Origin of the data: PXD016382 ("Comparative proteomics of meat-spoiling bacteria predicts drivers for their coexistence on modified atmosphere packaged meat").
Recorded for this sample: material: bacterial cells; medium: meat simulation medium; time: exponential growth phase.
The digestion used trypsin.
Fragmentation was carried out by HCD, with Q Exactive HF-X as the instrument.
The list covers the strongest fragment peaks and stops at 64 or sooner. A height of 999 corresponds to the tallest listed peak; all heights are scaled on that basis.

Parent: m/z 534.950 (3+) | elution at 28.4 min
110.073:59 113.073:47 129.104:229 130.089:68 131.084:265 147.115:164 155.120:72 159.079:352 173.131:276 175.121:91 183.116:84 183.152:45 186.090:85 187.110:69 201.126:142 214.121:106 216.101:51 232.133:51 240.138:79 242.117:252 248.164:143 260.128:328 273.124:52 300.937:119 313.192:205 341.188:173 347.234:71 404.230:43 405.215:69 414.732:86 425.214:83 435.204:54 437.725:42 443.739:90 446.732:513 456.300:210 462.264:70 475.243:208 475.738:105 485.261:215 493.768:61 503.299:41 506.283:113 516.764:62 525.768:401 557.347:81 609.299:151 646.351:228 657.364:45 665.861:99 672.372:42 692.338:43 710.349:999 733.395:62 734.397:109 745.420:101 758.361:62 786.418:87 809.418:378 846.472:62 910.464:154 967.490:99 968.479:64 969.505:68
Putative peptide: (cam)-TNSTVEKNDTPAIR (35%)
Assigned peaks:
131.08: a1
159.08: b1
175.12: y1
273.12: b2
456.30: y4
557.35: y5
665.86: y12(2+)
672.37: y6
786.42: y7